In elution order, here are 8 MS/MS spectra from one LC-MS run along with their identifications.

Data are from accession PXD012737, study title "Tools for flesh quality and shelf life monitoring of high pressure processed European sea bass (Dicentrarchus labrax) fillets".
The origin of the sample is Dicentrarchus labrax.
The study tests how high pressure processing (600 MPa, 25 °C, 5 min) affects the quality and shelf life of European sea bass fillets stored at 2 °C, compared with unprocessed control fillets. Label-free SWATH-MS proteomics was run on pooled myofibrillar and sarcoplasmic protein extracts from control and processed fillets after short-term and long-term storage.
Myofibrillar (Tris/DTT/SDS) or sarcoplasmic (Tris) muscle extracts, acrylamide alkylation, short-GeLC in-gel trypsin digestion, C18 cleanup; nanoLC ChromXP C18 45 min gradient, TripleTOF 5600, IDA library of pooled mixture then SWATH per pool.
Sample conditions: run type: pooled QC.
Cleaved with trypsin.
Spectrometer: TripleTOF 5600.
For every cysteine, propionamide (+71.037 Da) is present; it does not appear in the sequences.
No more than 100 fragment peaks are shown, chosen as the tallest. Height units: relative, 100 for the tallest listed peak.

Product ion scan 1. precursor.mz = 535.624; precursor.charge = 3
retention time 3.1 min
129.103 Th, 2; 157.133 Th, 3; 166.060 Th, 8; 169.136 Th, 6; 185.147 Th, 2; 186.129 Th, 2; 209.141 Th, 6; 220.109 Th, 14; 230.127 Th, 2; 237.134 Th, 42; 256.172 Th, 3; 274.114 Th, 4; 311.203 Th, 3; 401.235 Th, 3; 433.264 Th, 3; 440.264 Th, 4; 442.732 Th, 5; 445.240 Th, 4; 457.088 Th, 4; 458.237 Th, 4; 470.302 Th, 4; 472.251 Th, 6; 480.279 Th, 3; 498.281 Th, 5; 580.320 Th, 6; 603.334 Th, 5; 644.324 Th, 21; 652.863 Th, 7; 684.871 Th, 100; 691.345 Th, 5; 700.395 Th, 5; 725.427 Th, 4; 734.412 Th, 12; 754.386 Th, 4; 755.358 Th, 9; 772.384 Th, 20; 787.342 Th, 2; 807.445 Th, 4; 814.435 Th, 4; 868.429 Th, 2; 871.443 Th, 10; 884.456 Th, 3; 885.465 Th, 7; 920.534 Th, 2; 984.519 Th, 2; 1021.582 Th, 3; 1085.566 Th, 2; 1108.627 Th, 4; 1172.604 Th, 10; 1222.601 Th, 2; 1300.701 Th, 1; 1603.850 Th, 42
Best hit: VHPVSTLVQGM[Oxidation]HGVK 99%
Fragment annotation:
y4	440.264
y6	644.324
y7	772.384
y8	871.443
y9	984.519
y10	1085.566
y11	1172.604
y13^2	684.871
b2	237.134
b7	734.412
y1-H2O	129.103
y6-CH4SO	580.320
y7-NH3	755.358
y8-CH4SO	807.445
y9-CH4SO	920.534
y10-CH4SO	1021.582
y13-CH4SO^2	652.863
b6-H2O	603.334
a2	209.141

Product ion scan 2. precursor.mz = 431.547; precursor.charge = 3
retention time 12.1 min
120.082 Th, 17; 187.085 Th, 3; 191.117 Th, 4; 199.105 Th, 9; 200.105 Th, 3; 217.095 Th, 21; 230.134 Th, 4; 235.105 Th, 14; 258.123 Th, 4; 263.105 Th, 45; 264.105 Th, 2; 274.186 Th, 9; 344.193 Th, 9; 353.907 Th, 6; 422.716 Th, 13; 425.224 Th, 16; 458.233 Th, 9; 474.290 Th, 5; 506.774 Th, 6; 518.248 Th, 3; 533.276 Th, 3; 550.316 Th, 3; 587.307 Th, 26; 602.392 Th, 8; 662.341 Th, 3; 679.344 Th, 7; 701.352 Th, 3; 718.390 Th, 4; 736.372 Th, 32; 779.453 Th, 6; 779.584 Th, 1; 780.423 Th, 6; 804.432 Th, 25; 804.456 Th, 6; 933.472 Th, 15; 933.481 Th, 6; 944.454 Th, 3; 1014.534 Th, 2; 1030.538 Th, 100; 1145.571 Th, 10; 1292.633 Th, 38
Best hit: FDPESDKWIR 98%
Fragment annotation:
y3	474.290
y4	602.392
y6	804.432
y7	933.481
y8	1030.538
y9	1145.571
b2	263.105
y7-H2O^2	458.233
y8-H2O^2	506.774
a2	235.105
parent	1292.633
imm F	120.082

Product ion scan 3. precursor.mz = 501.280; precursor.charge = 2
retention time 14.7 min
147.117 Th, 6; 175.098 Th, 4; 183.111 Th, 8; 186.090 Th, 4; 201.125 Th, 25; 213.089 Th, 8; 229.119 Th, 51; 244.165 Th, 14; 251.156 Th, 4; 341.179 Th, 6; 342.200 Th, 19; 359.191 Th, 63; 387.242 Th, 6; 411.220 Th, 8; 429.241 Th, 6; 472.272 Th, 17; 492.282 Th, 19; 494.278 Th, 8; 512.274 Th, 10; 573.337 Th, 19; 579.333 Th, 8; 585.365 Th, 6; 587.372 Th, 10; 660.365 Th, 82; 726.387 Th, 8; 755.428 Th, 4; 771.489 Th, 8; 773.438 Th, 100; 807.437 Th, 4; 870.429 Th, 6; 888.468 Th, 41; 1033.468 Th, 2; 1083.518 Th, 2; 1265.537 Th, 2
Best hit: LDLSTLPDK 99%
Fragment annotation:
y3	359.191
y4	472.272
y6	660.365
y7	773.438
y8	888.468
b2	229.119
b3	342.200
b4	429.241
y3-H2O	341.179
y7-H2O	755.428
b4-H2O	411.220
b5-H2O	512.274
a2	201.125
parent-H2O^2	492.282

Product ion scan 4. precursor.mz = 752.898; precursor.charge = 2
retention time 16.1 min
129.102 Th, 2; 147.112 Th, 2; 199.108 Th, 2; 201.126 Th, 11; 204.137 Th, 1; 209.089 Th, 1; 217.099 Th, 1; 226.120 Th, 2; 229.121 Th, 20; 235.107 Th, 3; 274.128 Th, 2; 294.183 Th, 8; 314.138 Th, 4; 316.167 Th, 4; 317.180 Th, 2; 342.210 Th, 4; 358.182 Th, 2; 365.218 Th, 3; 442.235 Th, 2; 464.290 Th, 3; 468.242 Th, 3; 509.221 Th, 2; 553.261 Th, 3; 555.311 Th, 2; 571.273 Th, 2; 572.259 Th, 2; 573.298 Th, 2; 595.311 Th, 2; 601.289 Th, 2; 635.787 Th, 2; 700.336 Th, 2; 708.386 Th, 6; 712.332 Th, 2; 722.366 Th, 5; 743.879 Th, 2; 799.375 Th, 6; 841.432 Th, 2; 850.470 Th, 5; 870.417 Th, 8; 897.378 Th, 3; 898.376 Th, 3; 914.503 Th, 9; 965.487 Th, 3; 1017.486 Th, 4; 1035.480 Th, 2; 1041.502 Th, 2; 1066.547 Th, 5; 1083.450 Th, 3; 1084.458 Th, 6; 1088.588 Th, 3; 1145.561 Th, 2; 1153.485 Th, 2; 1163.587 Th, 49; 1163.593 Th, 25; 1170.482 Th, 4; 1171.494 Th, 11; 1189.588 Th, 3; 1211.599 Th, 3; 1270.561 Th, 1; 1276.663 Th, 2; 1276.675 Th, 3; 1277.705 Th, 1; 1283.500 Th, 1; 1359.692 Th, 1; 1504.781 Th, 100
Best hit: DIIPTDKEEVAFK 99%
Fragment annotation:
y1	147.112
y2	294.183
y3	365.218
y4	464.290
y6	722.366
y7	850.470
y8	965.487
y9	1066.547
y10	1163.593
y11	1276.675
b2	229.121
b9	1041.502
b11	1211.599
y1-H2O	129.102
y10-H2O	1145.561
y10-H2O^2	573.298
a2	201.126
parent-H2O^2	743.879
parent	1504.781
int(PTDKE)	571.273

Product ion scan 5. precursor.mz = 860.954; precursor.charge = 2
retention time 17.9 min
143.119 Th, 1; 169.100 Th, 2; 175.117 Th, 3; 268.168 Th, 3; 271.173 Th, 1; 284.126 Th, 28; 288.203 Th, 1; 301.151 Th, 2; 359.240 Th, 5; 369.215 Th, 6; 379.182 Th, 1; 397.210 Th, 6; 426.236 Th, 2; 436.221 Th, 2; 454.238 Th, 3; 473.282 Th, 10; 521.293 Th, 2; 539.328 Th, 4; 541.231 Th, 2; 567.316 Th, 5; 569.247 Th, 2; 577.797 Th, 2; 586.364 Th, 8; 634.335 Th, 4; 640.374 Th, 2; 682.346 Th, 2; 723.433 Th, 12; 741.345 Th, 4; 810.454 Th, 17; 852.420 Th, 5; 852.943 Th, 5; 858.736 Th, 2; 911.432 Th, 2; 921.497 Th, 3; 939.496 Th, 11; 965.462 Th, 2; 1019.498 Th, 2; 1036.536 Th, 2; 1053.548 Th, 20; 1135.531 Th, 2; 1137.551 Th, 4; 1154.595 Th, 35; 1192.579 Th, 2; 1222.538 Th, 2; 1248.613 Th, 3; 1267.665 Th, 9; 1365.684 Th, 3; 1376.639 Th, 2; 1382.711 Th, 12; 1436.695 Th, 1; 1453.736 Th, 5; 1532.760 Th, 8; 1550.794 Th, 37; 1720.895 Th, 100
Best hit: GLPADITNESHLNAIR 99%
Fragment annotation:
y1	175.117
y2	288.203
y3	359.240
y4	473.282
y5	586.364
y6	723.433
y7	810.454
y8	939.496
y9	1053.548
y10	1154.595
y10^2	577.797
y11	1267.665
y11^2	634.335
y12	1382.711
y13	1453.736
y14	1550.794
b3	268.168
b5	454.238
b6	567.316
b9	911.432
b11	1135.531
b12	1248.613
y2-NH3	271.173
y8-H2O	921.497
y9-NH3	1036.536
y10-NH3	1137.551
y12-NH3	1365.684
y13-NH3	1436.695
y14-H2O	1532.760
b5-H2O	436.221
a2	143.119
a5	426.236
parent	1720.895
int(PAD)	284.126
int(LPAD)	397.210

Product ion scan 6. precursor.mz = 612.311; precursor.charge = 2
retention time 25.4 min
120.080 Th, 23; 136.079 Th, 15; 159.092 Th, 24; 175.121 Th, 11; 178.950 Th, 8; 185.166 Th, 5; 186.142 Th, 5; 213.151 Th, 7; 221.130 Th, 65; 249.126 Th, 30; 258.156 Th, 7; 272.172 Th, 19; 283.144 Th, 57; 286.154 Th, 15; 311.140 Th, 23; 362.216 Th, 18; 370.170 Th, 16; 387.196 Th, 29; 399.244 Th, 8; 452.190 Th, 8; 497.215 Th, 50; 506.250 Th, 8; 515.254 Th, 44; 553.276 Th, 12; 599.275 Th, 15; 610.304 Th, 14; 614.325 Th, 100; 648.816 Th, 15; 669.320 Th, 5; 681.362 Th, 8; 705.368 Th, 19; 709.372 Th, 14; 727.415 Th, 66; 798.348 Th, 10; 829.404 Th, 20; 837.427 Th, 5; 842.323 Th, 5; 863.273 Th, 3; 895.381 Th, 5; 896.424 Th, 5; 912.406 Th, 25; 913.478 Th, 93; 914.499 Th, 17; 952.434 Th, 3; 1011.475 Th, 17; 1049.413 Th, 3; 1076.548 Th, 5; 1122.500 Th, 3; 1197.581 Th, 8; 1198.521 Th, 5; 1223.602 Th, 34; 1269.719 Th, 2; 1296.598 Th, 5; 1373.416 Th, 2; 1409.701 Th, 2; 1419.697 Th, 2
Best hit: FYWLVQPDR 99%
Fragment annotation:
y1	175.121
y3	387.196
y4	515.254
y5	614.325
y6	727.415
y7	913.478
y8	1076.548
b2	311.140
b3	497.215
b4	610.304
b5	709.372
b6	837.427
y3-NH3	370.170
y4-H2O^2	249.126
a2	283.144
imm F	120.080
imm W	159.092

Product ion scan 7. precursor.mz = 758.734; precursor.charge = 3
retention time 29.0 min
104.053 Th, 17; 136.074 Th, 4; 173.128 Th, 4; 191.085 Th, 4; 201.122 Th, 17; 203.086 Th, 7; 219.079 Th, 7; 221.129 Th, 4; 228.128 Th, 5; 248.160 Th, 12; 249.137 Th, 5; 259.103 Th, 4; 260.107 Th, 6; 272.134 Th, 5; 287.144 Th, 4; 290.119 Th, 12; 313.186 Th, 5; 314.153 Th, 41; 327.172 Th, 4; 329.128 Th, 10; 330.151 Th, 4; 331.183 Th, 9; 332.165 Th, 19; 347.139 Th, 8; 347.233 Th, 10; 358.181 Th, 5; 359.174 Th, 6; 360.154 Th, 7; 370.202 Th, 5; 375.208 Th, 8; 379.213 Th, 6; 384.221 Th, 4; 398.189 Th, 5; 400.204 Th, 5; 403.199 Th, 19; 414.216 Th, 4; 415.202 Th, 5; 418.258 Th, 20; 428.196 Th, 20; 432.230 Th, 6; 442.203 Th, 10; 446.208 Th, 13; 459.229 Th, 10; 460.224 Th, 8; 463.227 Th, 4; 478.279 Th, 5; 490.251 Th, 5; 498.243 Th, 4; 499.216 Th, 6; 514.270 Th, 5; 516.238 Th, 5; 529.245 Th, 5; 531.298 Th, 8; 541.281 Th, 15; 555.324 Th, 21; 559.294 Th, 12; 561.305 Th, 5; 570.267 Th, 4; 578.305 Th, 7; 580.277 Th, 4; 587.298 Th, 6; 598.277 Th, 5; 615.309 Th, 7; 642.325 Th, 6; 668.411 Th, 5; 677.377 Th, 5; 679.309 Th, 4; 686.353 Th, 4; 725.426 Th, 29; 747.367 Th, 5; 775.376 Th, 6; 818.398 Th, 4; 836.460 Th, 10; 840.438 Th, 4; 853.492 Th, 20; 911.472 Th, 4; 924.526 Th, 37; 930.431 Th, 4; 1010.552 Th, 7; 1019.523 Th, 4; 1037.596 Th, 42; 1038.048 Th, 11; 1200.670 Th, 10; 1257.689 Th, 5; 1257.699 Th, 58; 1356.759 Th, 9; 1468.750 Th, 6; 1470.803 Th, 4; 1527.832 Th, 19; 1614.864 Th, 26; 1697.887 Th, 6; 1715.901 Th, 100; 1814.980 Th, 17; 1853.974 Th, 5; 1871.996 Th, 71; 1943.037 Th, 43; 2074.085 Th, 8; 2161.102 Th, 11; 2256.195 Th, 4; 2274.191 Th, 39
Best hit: ISMAGVTSGNVGYLAQGIHAVTK 99%
Fragment annotation:
y2	248.160
y3	347.233
y4	418.258
y5	555.324
y6	668.411
y7	725.426
y8	853.492
y9	924.526
y10	1037.596
y11	1200.670
y12	1257.699
y13	1356.759
y14	1470.803
y15	1527.832
y16	1614.864
y17	1715.901
y18	1814.980
y19	1871.996
y20	1943.037
y21	2074.085
y22	2161.102
b2	201.122
b3	332.165
b4	403.199
b5	460.224
b6	559.294
b8	747.367
y8-NH3	836.460
y17-H2O	1697.887
y19-H2O	1853.974
b3-H2O	314.153
b5-H2O	442.203
b6-H2O	541.281
b7-H2O	642.325
a2	173.128
a4	375.208
a5	432.230
a6	531.298
parent	2274.191
int(SM-CO)	191.085
int(MA)	203.086
int(SM)	219.079
int(SGN)	259.103
int(MAG)	260.107
int(SMA)	290.119
int(LAQ)	313.186
int(SMAG)	347.139
int(MAGV)	359.174
int(TSGN)	360.154
imm M	104.053
imm Y	136.074

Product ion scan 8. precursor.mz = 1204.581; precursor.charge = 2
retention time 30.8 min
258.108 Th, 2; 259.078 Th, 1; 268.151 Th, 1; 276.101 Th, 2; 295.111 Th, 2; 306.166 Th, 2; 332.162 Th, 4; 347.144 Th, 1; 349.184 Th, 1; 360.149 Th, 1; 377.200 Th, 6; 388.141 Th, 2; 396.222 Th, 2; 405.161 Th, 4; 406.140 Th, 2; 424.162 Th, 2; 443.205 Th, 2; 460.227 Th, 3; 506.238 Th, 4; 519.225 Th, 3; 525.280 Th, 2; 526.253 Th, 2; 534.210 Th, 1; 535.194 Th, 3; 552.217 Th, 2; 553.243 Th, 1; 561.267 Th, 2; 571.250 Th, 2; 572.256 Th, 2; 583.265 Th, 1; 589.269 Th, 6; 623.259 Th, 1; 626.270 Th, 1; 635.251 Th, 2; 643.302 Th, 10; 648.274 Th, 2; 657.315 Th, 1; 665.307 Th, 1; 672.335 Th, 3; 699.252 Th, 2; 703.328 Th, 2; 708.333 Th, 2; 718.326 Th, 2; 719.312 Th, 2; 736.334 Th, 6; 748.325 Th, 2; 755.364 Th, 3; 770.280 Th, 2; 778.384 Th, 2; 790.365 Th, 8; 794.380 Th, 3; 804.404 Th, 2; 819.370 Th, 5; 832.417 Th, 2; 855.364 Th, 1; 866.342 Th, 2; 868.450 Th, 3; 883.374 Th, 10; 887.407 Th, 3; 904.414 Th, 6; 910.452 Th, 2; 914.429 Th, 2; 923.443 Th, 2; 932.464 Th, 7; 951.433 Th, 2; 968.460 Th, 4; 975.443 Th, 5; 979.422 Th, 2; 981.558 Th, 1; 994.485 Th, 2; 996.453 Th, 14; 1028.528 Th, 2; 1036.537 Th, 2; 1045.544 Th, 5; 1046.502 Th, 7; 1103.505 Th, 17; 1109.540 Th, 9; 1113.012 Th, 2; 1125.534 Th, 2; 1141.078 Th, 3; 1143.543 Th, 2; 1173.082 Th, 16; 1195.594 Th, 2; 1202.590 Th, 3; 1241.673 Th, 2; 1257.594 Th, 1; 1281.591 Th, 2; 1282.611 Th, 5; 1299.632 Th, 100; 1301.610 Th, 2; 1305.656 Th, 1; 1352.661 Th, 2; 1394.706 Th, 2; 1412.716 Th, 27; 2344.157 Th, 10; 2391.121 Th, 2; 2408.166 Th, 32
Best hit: LAM[Oxidation]QEFM[Oxidation]ILPVGAANFHEAMR 99%
Fragment annotation:
y3	377.200
y4	506.238
y5	643.302
y6	790.365
y7	904.414
y8	975.443
y9	1046.502
y10	1103.505
y11	1202.590
y12	1299.632
y13	1412.716
y16^2	910.452
b3	332.162
b4	460.227
b5	589.269
b6	736.334
b7	883.374
b8	996.453
b9	1109.540
b11	1305.656
y5-NH3	626.270
y12-H2O	1281.591
y12-NH3	1282.611
y13-H2O	1394.706
b4-CH4SO	396.222
b5-H2O	571.250
b6-CH4SO	672.335
b6-H2O	718.326
b6-NH3	719.312
b7-CH4SO	819.370
b7-NH3	866.342
b8-CH4SO	932.464
b8-NH3	979.422
b9-CH4SO	1045.544
a8	968.460
parent-H2O^2	1195.594
parent	2408.166
int(QE)	258.108
int(M[Oxidation]Q)	276.101
int(FM[Oxidation])	295.111
int(M[Oxidation]QEF)	552.217